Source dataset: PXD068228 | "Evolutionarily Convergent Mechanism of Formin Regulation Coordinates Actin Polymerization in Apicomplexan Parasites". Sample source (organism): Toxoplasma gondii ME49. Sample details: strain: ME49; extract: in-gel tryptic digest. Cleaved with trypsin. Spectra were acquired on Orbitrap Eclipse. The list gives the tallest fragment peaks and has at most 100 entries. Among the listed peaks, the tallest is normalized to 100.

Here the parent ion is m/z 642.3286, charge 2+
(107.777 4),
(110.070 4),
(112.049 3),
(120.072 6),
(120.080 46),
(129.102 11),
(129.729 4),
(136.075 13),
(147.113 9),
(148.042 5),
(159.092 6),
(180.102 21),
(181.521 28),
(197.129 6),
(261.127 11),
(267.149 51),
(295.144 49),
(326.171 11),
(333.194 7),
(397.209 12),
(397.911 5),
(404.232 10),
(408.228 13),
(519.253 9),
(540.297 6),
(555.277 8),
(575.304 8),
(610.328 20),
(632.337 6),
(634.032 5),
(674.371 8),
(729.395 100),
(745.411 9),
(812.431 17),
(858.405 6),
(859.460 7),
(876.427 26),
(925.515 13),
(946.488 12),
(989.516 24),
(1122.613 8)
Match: FFLM(ox)PIDAWK (secure)
Modifications: oxidation on M4 | Theoretical neutral mass: 1282.6420 Da | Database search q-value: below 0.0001 | Taxon: Toxoplasma gondii | Observed mass: 1282.643 Da
Peak annotations:
Imm-F: 120.080
y1-H2O: 129.102
y1: 147.113
Imm-W: 159.092
internal LM(ox): 261.127
a2: 267.149
b2: 295.144
internal PID: 326.171
y2: 333.194
internal PIDA: 397.209
y3: 404.232
b3: 408.228
y4: 519.253
prec-CH4SO++: 610.328
y5: 632.337
y6: 729.395
y7-CH4SO: 812.431
y7-H2O: 858.405
y7: 876.427
y8-CH4SO: 925.515
y8: 989.516